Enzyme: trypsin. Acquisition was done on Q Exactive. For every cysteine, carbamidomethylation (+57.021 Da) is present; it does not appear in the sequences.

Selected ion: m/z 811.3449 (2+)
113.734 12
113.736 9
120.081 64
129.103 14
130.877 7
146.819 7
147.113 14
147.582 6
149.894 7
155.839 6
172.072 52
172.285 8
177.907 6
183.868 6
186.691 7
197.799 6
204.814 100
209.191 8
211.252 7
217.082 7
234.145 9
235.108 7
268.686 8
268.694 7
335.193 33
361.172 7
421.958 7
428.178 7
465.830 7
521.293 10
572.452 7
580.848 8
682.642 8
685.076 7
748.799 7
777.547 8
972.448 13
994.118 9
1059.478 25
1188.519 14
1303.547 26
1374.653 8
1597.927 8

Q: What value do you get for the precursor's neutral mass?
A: 1620.675 Da, found by subtracting 1.00728 from the m/z and multiplying the difference by 2.

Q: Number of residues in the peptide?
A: 14 amino acid residues.

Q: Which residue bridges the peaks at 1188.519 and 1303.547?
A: Peak-to-peak difference 115.028; matches aspartate (D), residue mass 115.027.

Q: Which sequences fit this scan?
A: GNFDESYCQSVTSK [0.99]

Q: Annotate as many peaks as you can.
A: y1 +K 147.113, y2 +S 234.145, y3 +T 335.193, y5 +SV 521.293, y8 +YCQ 972.448, y9 +S 1059.478, y10 +E 1188.519, y11 +D 1303.547, b2 +GN 172.072, y1-H2O 129.103, internal ES 217.082, F immonium 120.081

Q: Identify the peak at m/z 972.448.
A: The ion y8 accounts for m/z 972.448: the last 8 residues (YCQSVTSK), charge 1+.

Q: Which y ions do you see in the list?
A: y1, y2, y3, y5, y8, y9, y10 and y11.

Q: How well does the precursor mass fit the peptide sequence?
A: Calculated m/z 811.3436 implies an error of +1.6 ppm.

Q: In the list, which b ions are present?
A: b2.